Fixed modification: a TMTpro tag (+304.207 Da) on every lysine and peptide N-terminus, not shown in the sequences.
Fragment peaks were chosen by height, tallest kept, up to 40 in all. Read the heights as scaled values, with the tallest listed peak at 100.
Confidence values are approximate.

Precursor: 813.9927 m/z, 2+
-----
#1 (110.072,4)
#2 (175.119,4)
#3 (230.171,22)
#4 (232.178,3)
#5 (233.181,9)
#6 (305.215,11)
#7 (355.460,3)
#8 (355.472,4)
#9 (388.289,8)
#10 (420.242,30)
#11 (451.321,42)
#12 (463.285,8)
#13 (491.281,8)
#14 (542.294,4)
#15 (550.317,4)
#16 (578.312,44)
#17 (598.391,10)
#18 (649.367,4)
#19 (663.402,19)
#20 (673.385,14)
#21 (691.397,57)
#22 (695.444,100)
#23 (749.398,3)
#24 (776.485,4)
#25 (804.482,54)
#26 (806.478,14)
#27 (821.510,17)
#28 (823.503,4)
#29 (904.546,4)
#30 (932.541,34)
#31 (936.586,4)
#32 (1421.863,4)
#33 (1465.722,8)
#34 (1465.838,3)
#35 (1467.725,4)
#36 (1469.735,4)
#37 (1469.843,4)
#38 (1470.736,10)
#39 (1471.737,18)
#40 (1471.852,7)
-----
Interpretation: DASLLQPFK (confidence 0.99)
Modifications: only the fixed ones | Theoretical neutral mass: 1625.9638 Da | Protein match: NAD kinase (Nadk, P58058) | Location: 115-123 | Taxon: Mus musculus | Neutral mass: 1625.971 Da
Assigned peaks:
-----
#1 (110.072,4) <?>
#2 (175.119,4) <?>
#3 (230.171,22) <?>
#4 (232.178,3) <?>
#5 (233.181,9) <?>
#6 (305.215,11) <intact tag>
#7 (355.460,3) <?>
#8 (355.472,4) <?>
#9 (388.289,8) <?>
#10 (420.242,30) <b1>
#11 (451.321,42) <y1>
#12 (463.285,8) <a2>
#13 (491.281,8) <b2>
#14 (542.294,4) <?>
#15 (550.317,4) <a3>
#16 (578.312,44) <b3>
#17 (598.391,10) <y2>
#18 (649.367,4) <?>
#19 (663.402,19) <a4>
#20 (673.385,14) <b4-H2O>
#21 (691.397,57) <b4>
#22 (695.444,100) <y3>
#23 (749.398,3) <?>
#24 (776.485,4) <a5>
#25 (804.482,54) <b5>
#26 (806.478,14) <y4-NH3>
#27 (821.510,17) <?>
#28 (823.503,4) <y4>
#29 (904.546,4) <a6>
#30 (932.541,34) <b6>
#31 (936.586,4) <y5>
#32 (1421.863,4) <?>
#33 (1465.722,8) <?>
#34 (1465.838,3) <?>
#35 (1467.725,4) <?>
#36 (1469.735,4) <?>
#37 (1469.843,4) <?>
#38 (1470.736,10) <?>
#39 (1471.737,18) <?>
#40 (1471.852,7) <?>
-----

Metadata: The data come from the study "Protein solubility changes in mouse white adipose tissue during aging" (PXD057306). The material is from Mus musculus. The study examines how protein solubility (the insoluble proteome) changes in mouse white adipose tissue with aging. Soluble and insoluble tissue fractions were labeled with 18-plex TMT, pooled into one mix, and analyzed as a series of basic pH reverse phase fractions. Tissue fractions run on short SDS gels, in-gel trypsin digestion, 18-plex TMT labeling, pooling, basic pH reverse phase fractionation; nano C18 90 min gradient, Q Exactive HF data-dependent HCD MS/MS. Proteolysis: trypsin. Acquisition: HCD on Q Exactive HF.